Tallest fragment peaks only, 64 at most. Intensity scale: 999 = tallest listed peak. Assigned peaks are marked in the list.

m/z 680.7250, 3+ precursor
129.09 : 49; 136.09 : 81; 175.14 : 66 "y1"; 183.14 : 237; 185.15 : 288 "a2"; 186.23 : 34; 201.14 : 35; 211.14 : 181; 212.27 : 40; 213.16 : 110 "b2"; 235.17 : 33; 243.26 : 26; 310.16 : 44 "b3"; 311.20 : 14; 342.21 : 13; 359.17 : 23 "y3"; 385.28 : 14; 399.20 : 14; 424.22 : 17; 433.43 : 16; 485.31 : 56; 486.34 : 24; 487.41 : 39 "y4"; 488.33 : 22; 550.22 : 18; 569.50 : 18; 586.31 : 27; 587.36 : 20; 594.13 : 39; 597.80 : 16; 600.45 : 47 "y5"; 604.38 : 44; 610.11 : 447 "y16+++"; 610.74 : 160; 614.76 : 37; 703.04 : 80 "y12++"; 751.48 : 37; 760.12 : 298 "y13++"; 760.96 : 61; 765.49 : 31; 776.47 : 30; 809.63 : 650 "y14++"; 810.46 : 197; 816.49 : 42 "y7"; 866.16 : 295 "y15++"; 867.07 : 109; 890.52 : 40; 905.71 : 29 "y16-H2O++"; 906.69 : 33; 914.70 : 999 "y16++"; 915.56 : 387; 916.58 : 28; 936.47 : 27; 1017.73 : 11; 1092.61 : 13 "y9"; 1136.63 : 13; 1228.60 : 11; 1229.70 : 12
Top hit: LVPLVNGVREFSEIQLAR
Estimated confidence: 99%
Modifications: none
Calculated monoisotopic mass: 2039.1528 Da
Precursor mass error: +0.2 ppm
Share of listed intensity explained: 60%
Backbone bonds with an ion: 11 of 17
From protein: Monofunctional C1-tetrahydrofolate synthase, mitochondrial (MTHFD1L, Q6UB35)
Protein positions: 522-539

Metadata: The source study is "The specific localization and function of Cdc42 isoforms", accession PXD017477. This sample is of Homo sapiens origin. Experimental condition: strain: HEK; material: cell lysate; extract: GFP-Trap immunoprecipitation, on-bead trypsin/LysC digest; time: 2 days after transfection. The peptides result from digestion with trypsin. Instrument: Orbitrap Fusion, HCD. Fragments were measured at unit resolution, so match them within 0.5 m/z.